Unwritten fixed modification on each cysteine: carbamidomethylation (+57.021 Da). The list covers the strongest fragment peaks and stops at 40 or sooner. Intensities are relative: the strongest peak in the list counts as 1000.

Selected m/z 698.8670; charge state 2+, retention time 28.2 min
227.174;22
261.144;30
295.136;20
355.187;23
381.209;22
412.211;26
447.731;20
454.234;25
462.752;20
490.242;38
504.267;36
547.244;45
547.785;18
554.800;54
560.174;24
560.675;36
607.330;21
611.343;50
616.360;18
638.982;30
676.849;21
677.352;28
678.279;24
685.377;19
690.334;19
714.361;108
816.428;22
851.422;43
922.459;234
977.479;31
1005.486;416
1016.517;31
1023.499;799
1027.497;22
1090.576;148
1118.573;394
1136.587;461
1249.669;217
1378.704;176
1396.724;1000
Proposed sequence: TIRPMDHATILE (prob. 99%)
Modified residues: none
Formula: C60H101N17O19S
Cleavages seen: 6 of 11
Protein match: Pyruvate dehydrogenase E1 component subunit beta (CCNA_01800, A0A0H3C950)
Protein positions: 362-373
Precursor neutral mass: 1395.719 Da
Residues the ladder does not order: T1-D6
What each peak is:
227.174;22 <IL internal>
261.144;30 <y2>
295.136;20 <unknown>
355.187;23 <unknown>
381.209;22 <unknown>
412.211;26 <unknown>
447.731;20 <unknown>
454.234;25 <unknown>
462.752;20 <unknown>
490.242;38 <unknown>
504.267;36 <unknown>
547.244;45 <unknown>
547.785;18 <unknown>
554.800;54 <unknown>
560.174;24 <unknown>
560.675;36 <unknown>
607.330;21 <unknown>
611.343;50 <unknown>
616.360;18 <unknown>
638.982;30 <unknown>
676.849;21 <unknown>
677.352;28 <unknown>
678.279;24 <unknown>
685.377;19 <unknown>
690.334;19 <unknown>
714.361;108 <b6>
816.428;22 <unknown>
851.422;43 <b7>
922.459;234 <b8>
977.479;31 <unknown>
1005.486;416 <b9-H2O>
1016.517;31 <unknown>
1023.499;799 <b9>
1027.497;22 <unknown>
1090.576;148 <unknown>
1118.573;394 <b10-H2O>
1136.587;461 <b10>
1249.669;217 <b11>
1378.704;176 <unknown>
1396.724;1000 <precursor>

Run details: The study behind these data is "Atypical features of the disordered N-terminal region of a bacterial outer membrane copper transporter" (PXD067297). organism=Caulobacter vibrioides NA1000. Sample conditions: strain: NA1000; medium: PYE. Enzymatic digestion was performed using trypsin. The mass spectrometer used for acquisition was timsTOF Pro.